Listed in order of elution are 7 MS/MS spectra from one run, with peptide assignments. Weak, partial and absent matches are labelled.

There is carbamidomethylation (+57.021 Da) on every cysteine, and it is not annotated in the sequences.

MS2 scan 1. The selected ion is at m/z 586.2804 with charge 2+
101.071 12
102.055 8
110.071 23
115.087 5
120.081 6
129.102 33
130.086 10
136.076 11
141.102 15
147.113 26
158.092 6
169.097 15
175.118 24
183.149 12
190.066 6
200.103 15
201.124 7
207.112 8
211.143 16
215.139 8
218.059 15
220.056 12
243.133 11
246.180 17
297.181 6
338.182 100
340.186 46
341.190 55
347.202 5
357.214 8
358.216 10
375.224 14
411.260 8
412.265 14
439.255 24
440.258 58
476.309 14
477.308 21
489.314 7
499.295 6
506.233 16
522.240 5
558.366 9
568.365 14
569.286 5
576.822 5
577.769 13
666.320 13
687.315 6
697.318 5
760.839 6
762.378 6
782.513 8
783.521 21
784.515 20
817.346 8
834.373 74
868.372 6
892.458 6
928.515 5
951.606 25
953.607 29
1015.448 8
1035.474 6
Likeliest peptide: RFSDVNDYR 0.80; or something unlisted 0.20
Annotation: 120.081 (immonium F), 136.076 (immonium Y), 158.092 (y1-NH3), 175.118 (y1), 338.182 (y2), 506.233 (b4), 577.769 (p-NH3^2), 666.320 (y5), 817.346 (b7-NH3), 834.373 (b7), 868.372 (y7), 1015.448 (y8)

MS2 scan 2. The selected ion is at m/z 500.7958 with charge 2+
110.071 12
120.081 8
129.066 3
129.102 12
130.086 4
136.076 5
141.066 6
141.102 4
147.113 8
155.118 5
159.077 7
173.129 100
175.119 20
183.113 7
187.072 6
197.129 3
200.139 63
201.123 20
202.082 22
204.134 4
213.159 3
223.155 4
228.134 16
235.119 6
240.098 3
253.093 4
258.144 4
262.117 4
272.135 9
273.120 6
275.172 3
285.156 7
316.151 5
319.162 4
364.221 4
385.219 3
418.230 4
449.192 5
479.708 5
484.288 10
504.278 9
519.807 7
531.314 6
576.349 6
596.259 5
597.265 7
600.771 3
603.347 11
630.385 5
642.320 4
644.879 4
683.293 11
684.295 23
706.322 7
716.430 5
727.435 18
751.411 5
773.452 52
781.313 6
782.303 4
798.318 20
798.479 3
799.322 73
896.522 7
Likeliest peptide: NIGLVTQQK 0.90
PTMs: none
Chemical formula: C43H77N13O14
Matched intensity: 27%
Annotation: 129.102 (y1-H2O), 130.086 (y1-NH3), 147.113 (y1), 200.139 (a2), 228.134 (b2), 258.144 (y2-NH3), 275.172 (y2), 285.156 (b3), 385.219 (y3-H2O), 504.278 (y4), 603.347 (y5), 716.430 (y6), 773.452 (y7)
Likely also present: SNAPVLVDGK, charge 2, m/z 500.28; its peaks: 202.082 (b2), 204.134 (y2), 273.120 (b3), 319.162 (y3), 418.230 (y4), 531.314 (y5), 630.385 (y6), 727.435 (y7)

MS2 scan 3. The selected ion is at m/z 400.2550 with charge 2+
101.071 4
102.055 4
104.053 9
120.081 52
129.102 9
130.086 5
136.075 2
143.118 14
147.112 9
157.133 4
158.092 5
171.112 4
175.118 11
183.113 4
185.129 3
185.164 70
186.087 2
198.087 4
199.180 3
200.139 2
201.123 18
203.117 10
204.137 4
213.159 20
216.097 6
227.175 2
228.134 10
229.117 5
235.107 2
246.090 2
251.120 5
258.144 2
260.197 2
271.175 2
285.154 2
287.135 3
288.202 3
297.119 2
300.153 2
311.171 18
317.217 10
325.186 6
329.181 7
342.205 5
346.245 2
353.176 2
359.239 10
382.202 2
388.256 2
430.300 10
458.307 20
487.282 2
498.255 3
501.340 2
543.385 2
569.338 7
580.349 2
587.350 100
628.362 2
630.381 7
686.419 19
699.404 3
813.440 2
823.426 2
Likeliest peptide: LVEVALR 0.95
PTMs: none
Chemical formula: C36H66N10O10
Matched intensity: 57%
Annotation: 102.055 (immonium E), 143.118 (internal-VA-CO), 157.133 (internal-AL-CO), 158.092 (y1-NH3), 171.112 (internal-VA), 175.118 (y1), 185.129 (internal-AL), 185.164 (a2), 201.123 (internal-VE-CO), 213.159 (b2), 229.117 (internal-VE), 271.175 (y2-NH3), 288.202 (y2), 300.153 (internal-EVA), 342.205 (b3), 359.239 (y3), 458.307 (y4), 569.338 (y5-H2O), 587.350 (y5), 686.419 (y6)

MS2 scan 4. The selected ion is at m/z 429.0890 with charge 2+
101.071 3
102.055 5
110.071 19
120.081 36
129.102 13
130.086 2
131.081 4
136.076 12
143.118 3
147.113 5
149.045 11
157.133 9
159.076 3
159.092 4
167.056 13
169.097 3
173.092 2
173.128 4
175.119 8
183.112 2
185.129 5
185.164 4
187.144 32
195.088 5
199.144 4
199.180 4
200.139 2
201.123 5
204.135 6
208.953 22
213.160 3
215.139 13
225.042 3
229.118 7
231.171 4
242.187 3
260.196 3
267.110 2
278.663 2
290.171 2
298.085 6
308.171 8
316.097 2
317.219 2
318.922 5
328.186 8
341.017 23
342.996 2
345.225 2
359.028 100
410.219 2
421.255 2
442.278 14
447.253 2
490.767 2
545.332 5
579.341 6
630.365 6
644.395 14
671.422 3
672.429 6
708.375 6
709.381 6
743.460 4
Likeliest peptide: no peptide assigned
Several fragments fit a peptide of similar m/z: LGHLYFSAIEHPAVR, charge 4, m/z 428.23; its peaks: 175.119 (y1), 308.171 (b3), 345.225 (y3), 421.255 (b4), 442.278 (y4), 708.375 (y6)

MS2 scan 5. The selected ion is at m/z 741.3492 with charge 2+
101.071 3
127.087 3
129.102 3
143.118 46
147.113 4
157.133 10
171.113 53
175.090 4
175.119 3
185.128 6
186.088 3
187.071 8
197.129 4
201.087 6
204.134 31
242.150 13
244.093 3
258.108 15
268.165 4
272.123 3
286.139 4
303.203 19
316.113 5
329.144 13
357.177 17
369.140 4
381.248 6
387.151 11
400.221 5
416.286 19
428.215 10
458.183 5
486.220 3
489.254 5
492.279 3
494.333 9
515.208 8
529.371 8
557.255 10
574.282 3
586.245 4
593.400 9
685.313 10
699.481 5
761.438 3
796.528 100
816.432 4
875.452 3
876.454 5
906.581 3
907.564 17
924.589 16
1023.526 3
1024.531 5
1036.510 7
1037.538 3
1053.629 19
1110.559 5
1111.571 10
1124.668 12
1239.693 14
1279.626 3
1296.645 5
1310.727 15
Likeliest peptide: AMNEGYDLVWQR 0.30; or something unlisted 0.70
Annotation: 101.071 (immonium Q), 175.090 (a2), 175.119 (y1), 489.254 (y3), 574.282 (y9-H2O^2), 816.432 (y6), 1036.510 (y8), 1279.626 (y10)

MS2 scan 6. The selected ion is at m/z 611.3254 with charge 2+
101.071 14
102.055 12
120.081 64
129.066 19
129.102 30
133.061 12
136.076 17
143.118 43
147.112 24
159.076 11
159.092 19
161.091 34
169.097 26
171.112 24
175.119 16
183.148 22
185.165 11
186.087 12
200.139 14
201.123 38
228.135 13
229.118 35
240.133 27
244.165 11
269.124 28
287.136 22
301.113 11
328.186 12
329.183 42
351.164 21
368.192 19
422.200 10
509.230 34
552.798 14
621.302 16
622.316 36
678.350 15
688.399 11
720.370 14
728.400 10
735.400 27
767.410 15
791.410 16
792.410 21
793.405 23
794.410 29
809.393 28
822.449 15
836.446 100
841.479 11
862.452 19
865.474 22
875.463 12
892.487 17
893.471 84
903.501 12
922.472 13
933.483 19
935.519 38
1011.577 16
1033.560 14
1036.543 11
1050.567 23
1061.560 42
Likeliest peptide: no confident match

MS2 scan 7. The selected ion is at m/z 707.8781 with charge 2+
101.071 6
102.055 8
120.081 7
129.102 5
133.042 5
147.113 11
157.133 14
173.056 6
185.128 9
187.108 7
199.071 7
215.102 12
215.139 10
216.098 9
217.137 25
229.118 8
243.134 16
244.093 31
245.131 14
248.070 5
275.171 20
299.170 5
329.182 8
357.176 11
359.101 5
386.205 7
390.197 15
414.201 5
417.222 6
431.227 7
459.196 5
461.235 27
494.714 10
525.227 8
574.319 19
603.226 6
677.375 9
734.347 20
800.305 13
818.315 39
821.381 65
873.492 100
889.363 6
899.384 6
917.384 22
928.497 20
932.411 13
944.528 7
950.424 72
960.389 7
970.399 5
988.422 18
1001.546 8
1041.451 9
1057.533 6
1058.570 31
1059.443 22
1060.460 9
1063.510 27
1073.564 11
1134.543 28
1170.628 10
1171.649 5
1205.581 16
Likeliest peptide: DLIEASQAEGLIR 0.50; or NGALGQPVFINAGR picked at isotope +1 0.15; or something unlisted 0.35
The evidence is split between these peptides.
Annotation (first sequence): 101.071 (immonium Q), 102.055 (immonium E), 229.118 (b2), 873.492 (y8), 944.528 (y9), 1073.564 (y10)
Likely also present: VDGDSESQVAAIESCIADGAK, charge 3, m/z 707.99; its peaks: 147.113 (y1), 215.102 (b2), 275.171 (y3), 390.197 (y4), 461.235 (y5), 574.319 (y6), 603.226 (b6), 734.347 (y7), 818.315 (b8), 821.381 (y8), 917.384 (b9), 950.424 (y9), 988.422 (b10), 1063.510 (y10), 1134.543 (y11), 1205.581 (y12)

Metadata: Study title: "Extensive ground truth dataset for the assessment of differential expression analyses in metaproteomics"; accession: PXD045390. Digestion was done with trypsin. The peptide ions were fragmented by HCD; the mass spectrometer was Orbitrap Exploris 480.